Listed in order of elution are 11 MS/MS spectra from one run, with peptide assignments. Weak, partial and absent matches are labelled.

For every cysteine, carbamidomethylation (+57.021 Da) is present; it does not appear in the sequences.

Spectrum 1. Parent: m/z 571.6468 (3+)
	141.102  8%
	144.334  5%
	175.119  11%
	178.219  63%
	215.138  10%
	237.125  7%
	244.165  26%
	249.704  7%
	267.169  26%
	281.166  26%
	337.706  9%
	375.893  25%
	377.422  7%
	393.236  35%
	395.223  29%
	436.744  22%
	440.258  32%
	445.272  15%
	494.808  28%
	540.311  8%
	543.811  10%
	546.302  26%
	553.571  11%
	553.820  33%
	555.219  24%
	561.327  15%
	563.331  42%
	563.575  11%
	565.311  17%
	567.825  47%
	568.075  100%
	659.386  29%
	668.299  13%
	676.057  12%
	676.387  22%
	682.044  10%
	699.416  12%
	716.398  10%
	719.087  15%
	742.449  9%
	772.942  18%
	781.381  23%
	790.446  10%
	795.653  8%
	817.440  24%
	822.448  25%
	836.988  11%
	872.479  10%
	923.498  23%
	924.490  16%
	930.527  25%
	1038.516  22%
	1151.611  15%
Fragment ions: 175.12 is y1 +R, 546.30 is y3 +K(+114.04)E, 659.39 is y4 +I, 822.45 is y5 +Y, 923.50 is y6 +T, 1038.52 is y7 +D, 1151.61 is y8 +L, 393.24 is b3 +RVH, 561.33 is b5 +PA, 281.17 is b5++, 337.71 is b6++ +L, 395.22 is b7++ +D, 872.48 is b8-H2O, 436.74 is b8-H2O++, 565.31 is prec-H2O+++
Ranked matches:
* RVHPALDTYIK(+114.04)ER isolated at M+1: almost certain, 99%

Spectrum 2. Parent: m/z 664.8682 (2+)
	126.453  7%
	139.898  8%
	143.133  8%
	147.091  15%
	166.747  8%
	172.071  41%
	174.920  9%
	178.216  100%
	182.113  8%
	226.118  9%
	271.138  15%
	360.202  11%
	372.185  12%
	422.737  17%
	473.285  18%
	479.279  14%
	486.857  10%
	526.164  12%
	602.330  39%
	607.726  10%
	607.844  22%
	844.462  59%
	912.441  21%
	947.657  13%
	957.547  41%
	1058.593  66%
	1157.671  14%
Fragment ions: 360.20 is y3 +NAR, 473.29 is y4 +L, 602.33 is y5 +E, 844.46 is y6 +K(+114.04), 422.74 is y6++, 957.55 is y7 +L, 479.28 is y7++, 1058.59 is y8 +T, 1157.67 is y9 +V, 172.07 is b2 +GN, 271.14 is b3 +V, 372.19 is b4 +T
Ranked matches:
* GNVTLK(+114.04)ELNAR: almost certain, 99%

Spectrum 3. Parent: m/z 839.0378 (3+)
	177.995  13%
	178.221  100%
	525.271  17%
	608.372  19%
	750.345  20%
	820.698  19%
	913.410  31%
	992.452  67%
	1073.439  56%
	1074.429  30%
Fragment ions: 750.35 is y6, 913.41 is y7 +Y, 1073.44 is y8 +C, 992.45 is y16++
Ranked matches:
* GDNPFPK(+114.04)NADGTICYDSTHYK isolated at M+1: about even, 60%

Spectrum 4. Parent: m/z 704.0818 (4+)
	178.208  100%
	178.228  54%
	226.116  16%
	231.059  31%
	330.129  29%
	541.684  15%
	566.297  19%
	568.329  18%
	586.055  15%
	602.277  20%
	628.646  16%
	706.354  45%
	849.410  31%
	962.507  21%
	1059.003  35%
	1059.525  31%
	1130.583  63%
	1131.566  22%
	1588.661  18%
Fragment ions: 849.41 is y6, 962.51 is y7 +L, 1130.58 is y9 +PA, 1059.00 is y16++, 706.35 is y16+++, 231.06 is b2 +DD, 330.13 is b3 +V
Ranked matches:
* DDVFGYPQQFEDK(+114.04)PALSK(+114.04)TEDR: less likely, 25%

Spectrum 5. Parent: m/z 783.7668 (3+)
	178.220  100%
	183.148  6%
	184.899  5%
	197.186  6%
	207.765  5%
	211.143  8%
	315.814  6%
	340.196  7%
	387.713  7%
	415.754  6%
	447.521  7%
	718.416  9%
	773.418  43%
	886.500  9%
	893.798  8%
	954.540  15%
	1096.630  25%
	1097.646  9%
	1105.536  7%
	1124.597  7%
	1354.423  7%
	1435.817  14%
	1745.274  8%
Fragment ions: 773.42 is y7, 886.50 is y8 +I, 1096.63 is y10 +PL, 1435.82 is y12 +PK(+114.04), 718.42 is y12++
Ranked matches:
* GSSPLPTATTPK(+114.04)PLIPTEASIR isolated at M+1: about even, 60%

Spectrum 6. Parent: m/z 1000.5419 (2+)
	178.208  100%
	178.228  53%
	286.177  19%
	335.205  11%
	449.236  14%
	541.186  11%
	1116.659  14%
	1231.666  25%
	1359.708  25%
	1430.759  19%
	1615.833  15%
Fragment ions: 1116.66 is y9, 1231.67 is y10 +D, 1359.71 is y11 +Q, 1430.76 is y12 +A, 1615.83 is y14 +NA, 286.18 is b3 +TLA
Ranked matches:
* TLAVNAAQDSTDLVAK(+114.04)LR: highly likely, 90%

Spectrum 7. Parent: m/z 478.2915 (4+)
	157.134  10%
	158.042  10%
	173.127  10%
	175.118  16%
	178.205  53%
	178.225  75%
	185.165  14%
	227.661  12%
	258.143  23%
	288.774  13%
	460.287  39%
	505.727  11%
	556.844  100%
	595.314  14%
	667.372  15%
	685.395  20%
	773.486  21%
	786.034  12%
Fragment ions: 175.12 is y1 +R, 460.29 is y4 +SVV, 773.49 is y7 +SLI, 556.84 is y9++ +PK(+114.04), 685.40 is b5, 667.37 is b5-H2O
Ranked matches:
* EK(+114.04)SIILPK(+114.04)SLISVVR: less likely, 30%

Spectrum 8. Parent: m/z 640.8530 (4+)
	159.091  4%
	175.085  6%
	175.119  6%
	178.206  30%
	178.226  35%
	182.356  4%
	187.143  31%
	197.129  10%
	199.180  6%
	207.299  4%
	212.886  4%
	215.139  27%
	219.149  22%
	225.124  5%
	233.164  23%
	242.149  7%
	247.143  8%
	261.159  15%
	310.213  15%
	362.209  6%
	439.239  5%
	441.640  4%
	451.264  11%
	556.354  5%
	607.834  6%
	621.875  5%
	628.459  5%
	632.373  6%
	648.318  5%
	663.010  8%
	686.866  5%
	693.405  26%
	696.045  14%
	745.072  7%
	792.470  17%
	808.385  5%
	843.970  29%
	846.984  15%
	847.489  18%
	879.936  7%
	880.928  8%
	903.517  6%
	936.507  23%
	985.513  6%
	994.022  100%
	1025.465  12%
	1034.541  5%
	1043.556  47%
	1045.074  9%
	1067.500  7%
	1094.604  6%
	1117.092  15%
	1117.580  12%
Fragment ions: 175.12 is y1 +R, 451.26 is y3 +YL, 693.41 is y4 +K(+114.04), 792.47 is y5 +V, 1094.60 is y8 +SSQ, 843.97 is y13++, 936.51 is y15++ +GQ, 994.02 is y16++ +N(+0.98), 663.01 is y16+++, 1043.56 is y17++ +V, 696.05 is y17+++, 1117.09 is y18++ +F, 745.07 is y18+++, 215.14 is b2 +LT, 985.51 is y16-NH3++, 1034.54 is y17-H2O++, 197.13 is b2-H2O, 310.21 is b3-H2O, 556.35 is b5-H2O, 187.14 is a2, 219.15 is int. FV-CO, 233.16 is int. LF-CO, 247.14 is int. FV, 261.16 is int. LF, 362.21 is int. TLF, 439.24 is int. GQPR
Ranked matches:
* LTLFVN(+0.98)GQPRPLESSQVK(+114.04)YLR: highly likely, 90%

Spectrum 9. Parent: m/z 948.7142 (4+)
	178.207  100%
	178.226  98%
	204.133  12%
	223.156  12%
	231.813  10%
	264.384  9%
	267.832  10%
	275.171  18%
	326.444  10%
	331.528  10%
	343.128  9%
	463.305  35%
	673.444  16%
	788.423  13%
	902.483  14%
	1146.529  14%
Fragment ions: 204.13 is y2 +GK, 275.17 is y3 +A, 788.42 is y8, 902.48 is y9 +N, 1146.53 is y11 +DE, 463.31 is b4, 673.44 is b6 +PI, 223.16 is a2
Ranked matches:
* HLVLPIALNK(+114.04)EGDEVGTGITDDNEDENSANQIAGK isolated at M+1: about even, 55%

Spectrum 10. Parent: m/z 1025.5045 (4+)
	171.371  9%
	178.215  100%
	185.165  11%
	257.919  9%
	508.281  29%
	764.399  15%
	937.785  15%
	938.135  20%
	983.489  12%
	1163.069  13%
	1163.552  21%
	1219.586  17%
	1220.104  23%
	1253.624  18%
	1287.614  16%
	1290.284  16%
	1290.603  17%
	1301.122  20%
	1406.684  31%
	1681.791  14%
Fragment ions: 508.28 is y4, 983.49 is y15++, 1163.07 is y18++ +EDD, 1219.59 is y19++ +L, 1301.12 is y20++ +Y, 937.79 is y22+++ +PL, 1287.61 is b12, 185.17 is a2
Ranked matches:
* VLQN(+0.98)GGDKLETMPLYLEDDIRPDIK(+114.04)DDIYDPTYK isolated at M+1: about even, 55%

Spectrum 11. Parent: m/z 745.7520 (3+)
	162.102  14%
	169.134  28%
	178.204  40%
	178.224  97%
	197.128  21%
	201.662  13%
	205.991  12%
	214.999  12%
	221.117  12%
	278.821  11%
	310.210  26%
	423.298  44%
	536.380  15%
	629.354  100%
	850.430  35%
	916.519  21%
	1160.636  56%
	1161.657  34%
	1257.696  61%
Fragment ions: 916.52 is y7, 1160.64 is y9 +PF, 1257.70 is y10 +P, 629.35 is y10++, 850.43 is y14++, 197.13 is b2 +PV, 310.21 is b3 +I, 423.30 is b4 +L, 536.38 is b5 +L, 169.13 is a2
Ranked matches:
* PVILLPEDTPPFLELK(+114.04)GSR: highly likely, 90%

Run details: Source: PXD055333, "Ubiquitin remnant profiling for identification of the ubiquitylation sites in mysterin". Source organism: Homo sapiens. Recorded for this sample: strain: HEK293T; material: cells; genotype: mysterin RING finger mutant (H4014N) overexpression; extract: K-ε-GG ubiquitin remnant peptide enrichment. Protease: trypsin. Measured on Orbitrap Fusion Lumos (HCD).